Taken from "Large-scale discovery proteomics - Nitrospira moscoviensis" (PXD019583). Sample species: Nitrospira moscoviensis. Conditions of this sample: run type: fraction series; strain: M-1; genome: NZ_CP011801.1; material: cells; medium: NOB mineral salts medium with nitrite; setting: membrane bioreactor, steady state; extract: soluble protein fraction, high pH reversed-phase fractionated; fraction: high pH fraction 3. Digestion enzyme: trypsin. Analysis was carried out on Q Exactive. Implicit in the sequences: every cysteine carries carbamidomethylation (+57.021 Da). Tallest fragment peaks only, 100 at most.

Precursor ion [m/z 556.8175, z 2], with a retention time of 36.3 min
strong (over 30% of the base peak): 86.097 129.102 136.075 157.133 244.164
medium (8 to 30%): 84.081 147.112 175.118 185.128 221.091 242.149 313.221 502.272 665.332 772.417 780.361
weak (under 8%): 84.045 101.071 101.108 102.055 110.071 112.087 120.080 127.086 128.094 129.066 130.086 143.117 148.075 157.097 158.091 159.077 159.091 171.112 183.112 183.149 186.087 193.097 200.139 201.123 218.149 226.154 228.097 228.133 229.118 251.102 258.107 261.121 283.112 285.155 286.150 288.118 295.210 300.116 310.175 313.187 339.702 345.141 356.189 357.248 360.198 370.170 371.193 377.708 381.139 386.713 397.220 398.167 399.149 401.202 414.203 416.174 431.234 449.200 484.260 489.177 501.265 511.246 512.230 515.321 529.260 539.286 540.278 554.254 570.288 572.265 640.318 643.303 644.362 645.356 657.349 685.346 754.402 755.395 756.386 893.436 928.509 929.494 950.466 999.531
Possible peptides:
1. LAGVQESALPK, near certain
Modifications: none
Molecular formula: C49H85N13O16
Monoisotopic mass: 1111.6237 Da
Precursor error: -2.9 ppm
Backbone bonds with an ion: 9 of 10
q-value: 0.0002
Species: Nitrospira moscoviensis
What each peak is:
147.112 → y1
244.164 → y2
357.248 → y3
515.321 → y5
644.362 → y6
772.417 → y7
386.713 → y7^2
928.509 → y9
185.128 → b2
242.149 → b3
685.346 → b7
756.386 → b8
129.102 → y1-H2O
130.086 → y1-NH3
226.154 → y2-H2O
754.402 → y7-H2O
755.395 → y7-NH3
377.708 → y7-H2O^2
157.133 → a2
129.066 → AG internal
157.097 → GV internal
159.077 → SA internal
200.139 → VQ-CO internal
228.133 → VQ internal
258.107 → QE internal
285.155 → GVQ internal
288.118 → ESA internal
345.141 → QES internal
356.189 → AGVQ internal
401.202 → ESAL internal
416.174 → QESA internal
84.045 → immonium E-H2O
84.081 → immonium K-NH3
86.097 → immonium L/I
101.071 → immonium Q
101.108 → immonium K
102.055 → immonium E
Another precursor seems to contribute: YGIDYAAGQR/2 at m/z 557.27, with y1 175.118, b2 221.091, y3 360.198, y4 431.234, b4 449.200, y5 502.272, y6 665.332, y7 780.361, y9 950.466